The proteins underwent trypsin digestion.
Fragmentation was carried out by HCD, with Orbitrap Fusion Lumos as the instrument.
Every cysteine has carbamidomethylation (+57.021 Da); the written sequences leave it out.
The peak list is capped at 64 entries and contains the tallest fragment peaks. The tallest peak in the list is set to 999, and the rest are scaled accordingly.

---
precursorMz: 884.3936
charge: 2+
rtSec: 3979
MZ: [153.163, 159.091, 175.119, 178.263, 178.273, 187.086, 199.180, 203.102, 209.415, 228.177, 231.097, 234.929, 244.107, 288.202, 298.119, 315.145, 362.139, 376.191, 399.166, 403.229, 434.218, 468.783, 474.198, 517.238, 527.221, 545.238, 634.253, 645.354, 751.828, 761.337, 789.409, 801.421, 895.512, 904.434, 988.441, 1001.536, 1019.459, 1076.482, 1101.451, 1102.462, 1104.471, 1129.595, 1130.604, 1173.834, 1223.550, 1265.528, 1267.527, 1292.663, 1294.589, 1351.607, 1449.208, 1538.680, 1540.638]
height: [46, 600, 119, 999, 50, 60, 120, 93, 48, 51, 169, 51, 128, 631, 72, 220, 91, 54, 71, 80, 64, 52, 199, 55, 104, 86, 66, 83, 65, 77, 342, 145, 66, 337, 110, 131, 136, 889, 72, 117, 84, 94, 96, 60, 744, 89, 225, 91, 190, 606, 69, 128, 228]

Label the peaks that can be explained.
- imm(W), 159.09
- y1, 175.12
- a2, 203.10
- b2, 231.10
- internal WG, 244.11
- y2, 288.20
- internal WGA, 315.15
- b3-H2O, 399.17
- y3, 403.23
- b4, 474.20
- a5, 517.24
- b5-H2O, 527.22
- b5, 545.24
- y5, 645.35
- y7, 789.41
- y8, 904.43
- y9, 1019.46
- y10, 1076.48
- y11, 1223.55
- y12, 1294.59
- y13, 1351.61

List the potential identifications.
TEWGAFGDDGSLEDIR
P(correct): 99%
Alternative assignments: -

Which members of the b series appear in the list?
b2, b4 and b5.

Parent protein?
hexokinase (HK1, A0A8I5P3E1, Papio anubis), residues 263 to 278.

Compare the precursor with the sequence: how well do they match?
m/z calculated: 884.3947. Resulting error: -1.2 ppm.

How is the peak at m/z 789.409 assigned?
Peak at m/z 789.409, assigned y7: the last 7 residues (GSLEDIR), charge 1+.